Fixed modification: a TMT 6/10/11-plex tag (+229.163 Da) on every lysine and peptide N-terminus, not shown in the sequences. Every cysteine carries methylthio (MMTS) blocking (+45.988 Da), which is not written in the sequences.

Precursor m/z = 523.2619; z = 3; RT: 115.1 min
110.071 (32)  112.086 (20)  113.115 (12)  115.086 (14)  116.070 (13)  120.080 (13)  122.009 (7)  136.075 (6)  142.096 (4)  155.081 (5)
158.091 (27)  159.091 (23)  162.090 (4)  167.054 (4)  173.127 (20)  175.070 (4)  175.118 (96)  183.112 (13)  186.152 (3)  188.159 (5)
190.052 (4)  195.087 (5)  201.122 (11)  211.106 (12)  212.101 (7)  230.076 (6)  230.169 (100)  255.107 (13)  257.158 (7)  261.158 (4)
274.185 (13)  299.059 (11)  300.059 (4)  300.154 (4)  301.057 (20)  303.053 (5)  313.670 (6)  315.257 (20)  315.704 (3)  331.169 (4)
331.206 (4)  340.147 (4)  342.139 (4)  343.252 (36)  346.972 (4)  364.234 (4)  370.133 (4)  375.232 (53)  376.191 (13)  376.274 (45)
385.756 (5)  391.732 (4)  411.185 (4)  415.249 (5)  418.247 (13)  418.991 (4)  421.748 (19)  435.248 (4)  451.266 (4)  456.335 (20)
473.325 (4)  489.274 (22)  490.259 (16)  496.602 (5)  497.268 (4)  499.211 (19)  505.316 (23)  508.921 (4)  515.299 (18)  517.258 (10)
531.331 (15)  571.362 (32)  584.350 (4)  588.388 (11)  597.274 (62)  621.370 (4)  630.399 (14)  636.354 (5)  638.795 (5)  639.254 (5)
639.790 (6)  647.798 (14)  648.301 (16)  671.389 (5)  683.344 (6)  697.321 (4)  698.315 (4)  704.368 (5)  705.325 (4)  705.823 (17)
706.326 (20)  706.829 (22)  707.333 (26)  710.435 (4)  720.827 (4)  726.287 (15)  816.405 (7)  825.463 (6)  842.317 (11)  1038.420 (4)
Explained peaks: y(1) +R 175.118 | y(2) +V 274.185 | y(3) +T 375.232 | y(4) +D 490.259 | y(5) +C 639.254 | y(6) +S 726.287 | y(8)(2+) +RD 499.211 | b(1) +L 343.252 | b(2) +L 456.335 | b(3) +D 571.362 | b(4)(2+) +R 364.234 | b(5)(2+) +D 421.748 | b(8)(2+) +SCD 597.274 | b(9)(2+) +T 647.798 | y(1)-17 158.091 | y(2)-17 257.158 | b(4)-17 710.435 | b(5)-17 825.463 | b(9)-18(2+) 638.795 | a(1) 315.257 | prec-18(3+) 517.258 | immonium R-17 112.086 | intact tag 230.169 | b(9)(2+) iso1 648.301
Peptide call: LLDRDSCDTVR
Confidence: 99%
Chemical formula: C60[13C]4H111N18[15N]O22S2; Calculated monoisotopic mass: 1566.7697 Da

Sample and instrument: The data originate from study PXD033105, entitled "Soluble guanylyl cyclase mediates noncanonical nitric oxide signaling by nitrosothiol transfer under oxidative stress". The study covers Mus musculus and Rattus norvegicus. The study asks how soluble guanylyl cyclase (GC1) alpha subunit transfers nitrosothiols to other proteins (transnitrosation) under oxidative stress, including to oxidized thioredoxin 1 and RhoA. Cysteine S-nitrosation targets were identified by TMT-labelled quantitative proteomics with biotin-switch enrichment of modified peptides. Digested with trypsin. Spectra from Q Exactive HF.